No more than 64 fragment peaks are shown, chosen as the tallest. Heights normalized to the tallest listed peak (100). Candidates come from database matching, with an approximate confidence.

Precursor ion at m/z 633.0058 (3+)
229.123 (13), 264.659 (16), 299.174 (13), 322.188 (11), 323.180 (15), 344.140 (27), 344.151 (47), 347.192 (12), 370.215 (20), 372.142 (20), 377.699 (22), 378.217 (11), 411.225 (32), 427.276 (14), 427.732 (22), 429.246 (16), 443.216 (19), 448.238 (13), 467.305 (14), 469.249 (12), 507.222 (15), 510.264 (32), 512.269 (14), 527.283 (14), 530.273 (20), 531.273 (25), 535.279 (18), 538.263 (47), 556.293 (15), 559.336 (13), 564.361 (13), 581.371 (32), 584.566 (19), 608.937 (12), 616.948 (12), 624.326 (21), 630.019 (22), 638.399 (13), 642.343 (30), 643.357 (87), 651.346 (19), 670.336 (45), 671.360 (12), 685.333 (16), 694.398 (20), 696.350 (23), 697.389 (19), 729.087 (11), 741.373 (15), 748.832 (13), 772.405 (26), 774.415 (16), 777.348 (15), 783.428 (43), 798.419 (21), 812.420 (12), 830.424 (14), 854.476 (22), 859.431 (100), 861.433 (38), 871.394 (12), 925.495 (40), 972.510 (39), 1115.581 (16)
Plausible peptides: none found
Neutral mass: 1895.996 Da

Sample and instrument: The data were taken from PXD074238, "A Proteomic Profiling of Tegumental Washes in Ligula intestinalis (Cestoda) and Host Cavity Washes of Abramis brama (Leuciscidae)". The study characterises the host–parasite interface between Ligula intestinalis plerocercoids and their fish host, the common bream. Proteomes of tegumental washes from the parasite surface and of body cavity washes from infected and uninfected bream were compared, with each sample run in duplicate. Sample conditions: extract: PBS wash with protease inhibitors. Enzyme: trypsin. Tandem mass spectra were obtained on timsTOF Pro.